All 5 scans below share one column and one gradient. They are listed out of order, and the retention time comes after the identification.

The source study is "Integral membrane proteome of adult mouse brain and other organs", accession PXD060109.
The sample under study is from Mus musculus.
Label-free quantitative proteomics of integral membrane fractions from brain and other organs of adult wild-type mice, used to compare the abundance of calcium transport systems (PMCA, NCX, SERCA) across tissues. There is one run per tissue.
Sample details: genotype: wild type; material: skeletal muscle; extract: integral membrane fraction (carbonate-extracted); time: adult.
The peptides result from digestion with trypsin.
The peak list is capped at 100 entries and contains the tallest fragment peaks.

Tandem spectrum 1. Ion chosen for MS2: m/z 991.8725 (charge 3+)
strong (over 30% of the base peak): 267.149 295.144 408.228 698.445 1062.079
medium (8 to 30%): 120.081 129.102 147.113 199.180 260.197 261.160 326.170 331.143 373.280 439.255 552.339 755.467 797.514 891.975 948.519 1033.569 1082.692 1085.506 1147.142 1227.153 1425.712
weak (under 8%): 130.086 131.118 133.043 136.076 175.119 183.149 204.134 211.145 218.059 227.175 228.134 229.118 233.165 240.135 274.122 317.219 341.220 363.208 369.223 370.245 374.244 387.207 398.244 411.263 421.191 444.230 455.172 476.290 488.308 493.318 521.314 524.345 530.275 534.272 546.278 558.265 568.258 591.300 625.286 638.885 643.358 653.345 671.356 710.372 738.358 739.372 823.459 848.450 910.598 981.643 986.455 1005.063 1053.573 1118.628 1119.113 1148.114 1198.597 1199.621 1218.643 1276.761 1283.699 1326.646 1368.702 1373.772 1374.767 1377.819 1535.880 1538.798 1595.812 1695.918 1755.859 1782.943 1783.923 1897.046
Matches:
  FFLLC(cam)GLGGIISC(cam)GTTH(cam)TALVPLDLIK, probable, 90%
Peak assignments:
imm. F	120.081
y1-H2O	129.102
y1-NH3	130.086
imm. C(cam)	133.043
y1	147.113
int(PL-CO)	183.149
int(LL-CO)	199.180
int(PL)	211.145
int(C(cam)G)	218.059
int(LL)	227.175
int(GLG)	228.134
int(LD)	229.118
int(FL-CO)	233.165
y2	260.197
int(FL)	261.160
a2	267.149
int(LC(cam))	274.122
b2	295.144
int(PLD)	326.170
int(LC(cam)G)	331.143
int(LGGI)	341.220
y3	373.280
int(FLL)	374.244
int(LLC(cam))	387.207
b3	408.228
int(PLDL)	439.255
int(LLC(cam)G)	444.230
y4	488.308
a4	493.318
b4	521.314
int(FLLC(cam))	534.272
int(PLDLI)	552.339
y11++	638.885
y6	698.445
a6	710.372
b6	738.358
y7	797.514
y15++	848.450
y16++	891.975
y8	910.598
y17++	948.519
y9	981.643
y18++	1005.063
y19++	1033.569
y20-NH3++	1053.573
y20++	1062.079
y10	1082.692
y21++	1118.628
y22++	1147.142
y23-NH3++	1218.643
y23++	1227.153
y11	1276.761
y24++	1283.699
y12	1377.819
y14	1535.880
y15	1695.918
y16	1782.943
Retention time: 142.2 min

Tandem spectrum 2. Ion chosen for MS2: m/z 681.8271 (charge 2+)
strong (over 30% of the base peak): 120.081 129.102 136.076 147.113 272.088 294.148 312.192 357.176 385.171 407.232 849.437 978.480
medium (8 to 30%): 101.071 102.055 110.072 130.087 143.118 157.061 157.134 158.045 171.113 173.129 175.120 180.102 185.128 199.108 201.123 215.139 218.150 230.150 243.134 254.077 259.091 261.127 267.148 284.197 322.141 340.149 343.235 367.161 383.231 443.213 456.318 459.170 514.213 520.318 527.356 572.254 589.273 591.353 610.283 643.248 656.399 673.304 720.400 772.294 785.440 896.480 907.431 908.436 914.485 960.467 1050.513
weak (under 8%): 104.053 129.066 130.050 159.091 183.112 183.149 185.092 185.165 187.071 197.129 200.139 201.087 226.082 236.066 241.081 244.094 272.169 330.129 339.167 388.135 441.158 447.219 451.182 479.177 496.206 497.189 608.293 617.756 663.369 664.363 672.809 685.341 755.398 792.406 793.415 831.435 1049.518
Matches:
  (fo)-ENLEEEAIIM(ox)K, probable, 90%
Peak assignments:
imm. E	102.055
imm. M	104.053
y1-H2O	129.102
a1	130.050
y1-NH3	130.087
y1	147.113
int(AI-CO)	157.134
b1	158.045
int(AI)	185.128
int(EA)	201.087
int(LE-CO)	215.139
y2-CH4SO	230.150
int(EE-H2O)	241.081
int(LE)	243.134
a2	244.094
b2-H2O	254.077
int(EE)	259.091
int(IM(ox))	261.127
b2	272.088
y2	294.148
int(EEA)	330.129
y3-CH4SO	343.235
a3	357.176
b3-H2O	367.161
b3	385.171
int(EEE)	388.135
y3	407.232
int(EEAI)	443.213
y4-CH4SO	456.318
int(EEEA)	459.170
b4-H2O	496.206
b4-NH3	497.189
b4	514.213
y4	520.318
y5-CH4SO	527.356
y5	591.353
y6-CH4SO	656.399
y6	720.400
b6	772.294
y7-CH4SO	785.440
y7-H2O	831.435
y7	849.437
y8-CH4SO	914.485
y8-H2O	960.467
y8	978.480
Retention time: 90.1 min

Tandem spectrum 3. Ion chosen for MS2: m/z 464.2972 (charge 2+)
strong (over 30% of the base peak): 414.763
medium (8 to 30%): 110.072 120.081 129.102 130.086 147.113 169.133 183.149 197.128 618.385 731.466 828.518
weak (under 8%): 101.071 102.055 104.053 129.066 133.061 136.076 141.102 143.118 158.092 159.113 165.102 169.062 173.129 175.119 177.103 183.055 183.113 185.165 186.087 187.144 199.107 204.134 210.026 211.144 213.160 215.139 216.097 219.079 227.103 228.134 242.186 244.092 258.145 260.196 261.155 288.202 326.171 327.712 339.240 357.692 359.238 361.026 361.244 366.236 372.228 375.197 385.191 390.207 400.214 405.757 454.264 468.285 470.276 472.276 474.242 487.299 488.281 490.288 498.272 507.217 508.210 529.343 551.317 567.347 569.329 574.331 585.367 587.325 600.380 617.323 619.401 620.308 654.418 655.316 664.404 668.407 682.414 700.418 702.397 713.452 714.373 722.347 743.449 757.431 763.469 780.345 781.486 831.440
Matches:
  VPLKETIK, secure, 99%
Peak assignments:
imm. E	102.055
y1-H2O	129.102
y1-NH3	130.086
y1	147.113
a2	169.133
int(TI-CO)	187.144
b2	197.128
b4-NH3++	211.144
int(TI)	215.139
y2-H2O	242.186
int(KE)	258.145
y2	260.196
int(PLK)	339.240
y3	361.244
y6++	366.236
y7-H2O++	405.757
y7++	414.763
y4-H2O	472.276
y4	490.288
b5	567.347
int(PLKET)	569.329
y5	618.385
int(PLKETI)	682.414
y6-H2O	713.452
y6	731.466
b7-H2O	763.469
b7	781.486
y7	828.518
Retention time: 56.4 min

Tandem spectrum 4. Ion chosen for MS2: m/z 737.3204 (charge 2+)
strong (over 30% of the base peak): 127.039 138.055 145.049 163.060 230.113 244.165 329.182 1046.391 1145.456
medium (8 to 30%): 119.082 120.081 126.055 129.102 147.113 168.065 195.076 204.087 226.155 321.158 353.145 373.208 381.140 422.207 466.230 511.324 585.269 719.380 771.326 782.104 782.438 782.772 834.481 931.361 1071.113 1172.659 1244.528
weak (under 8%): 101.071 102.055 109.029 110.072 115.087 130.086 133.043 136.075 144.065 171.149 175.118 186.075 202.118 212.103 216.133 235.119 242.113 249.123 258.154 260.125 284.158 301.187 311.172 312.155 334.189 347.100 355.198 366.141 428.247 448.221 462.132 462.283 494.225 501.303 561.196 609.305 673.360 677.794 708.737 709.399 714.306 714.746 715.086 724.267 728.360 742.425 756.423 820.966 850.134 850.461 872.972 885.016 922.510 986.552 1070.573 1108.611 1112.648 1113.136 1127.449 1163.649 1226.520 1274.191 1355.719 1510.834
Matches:
  TQVVDC(cam)GEYTC(pam)K, probable, 90%
Peak assignments:
imm. Q	101.071
imm. E	102.055
y1-H2O	129.102
y1-NH3	130.086
imm. C(cam)	133.043
imm. Y	136.075
y1	147.113
a2	202.118
b2-H2O	212.103
b2	230.113
a3	301.187
b3-H2O	311.172
b3-NH3	312.155
y2	321.158
b3	329.182
int(C(cam)GE)	347.100
y3	422.207
b4	428.247
y4	585.269
y11-H2O++	677.794
y5	714.306
y6	771.326
y7	931.361
y8	1046.391
y9-H2O	1127.449
y9	1145.456
y10-H2O	1226.520
y10	1244.528
Retention time: 50.1 min

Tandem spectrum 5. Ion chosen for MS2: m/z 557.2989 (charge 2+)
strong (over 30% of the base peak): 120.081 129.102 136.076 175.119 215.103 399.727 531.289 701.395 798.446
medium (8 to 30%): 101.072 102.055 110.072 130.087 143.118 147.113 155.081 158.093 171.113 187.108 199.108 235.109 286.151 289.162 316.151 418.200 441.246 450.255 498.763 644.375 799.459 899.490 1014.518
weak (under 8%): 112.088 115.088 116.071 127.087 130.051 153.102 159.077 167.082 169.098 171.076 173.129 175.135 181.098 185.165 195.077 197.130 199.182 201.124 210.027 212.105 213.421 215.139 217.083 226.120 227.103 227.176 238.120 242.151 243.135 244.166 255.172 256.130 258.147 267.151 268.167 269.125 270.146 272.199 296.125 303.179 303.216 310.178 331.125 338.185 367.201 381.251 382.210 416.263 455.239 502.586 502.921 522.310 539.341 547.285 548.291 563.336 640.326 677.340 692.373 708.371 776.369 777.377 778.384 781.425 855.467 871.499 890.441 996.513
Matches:
  VDTPGIIENR, secure, 99%
Peak assignments:
imm. E	102.055
imm. R-NH3	112.088
int(PG-CO)	127.087
int(GI-CO)	143.118
int(PG)	155.081
y1-NH3	158.093
int(GI)	171.113
y1	175.119
int(TP-H2O)	181.098
a2	187.108
int(TP)	199.108
int(II-CO)	199.182
b2	215.103
int(IE-CO)	215.139
int(DT)	217.083
int(II)	227.176
int(TPG-H2O)	238.120
int(IE)	243.135
int(TPG)	256.130
int(PGI)	268.167
y2	289.162
b3	316.151
int(PGII)	381.251
y7++	399.727
y3	418.200
y8-H2O++	441.246
y8++	450.255
y9-H2O++	498.763
y4	531.289
p-H2O++	548.291
y5	644.375
y6	701.395
y7-NH3	781.425
y7	798.446
y8	899.490
y9-H2O	996.513
y9	1014.518
Retention time: 61.7 min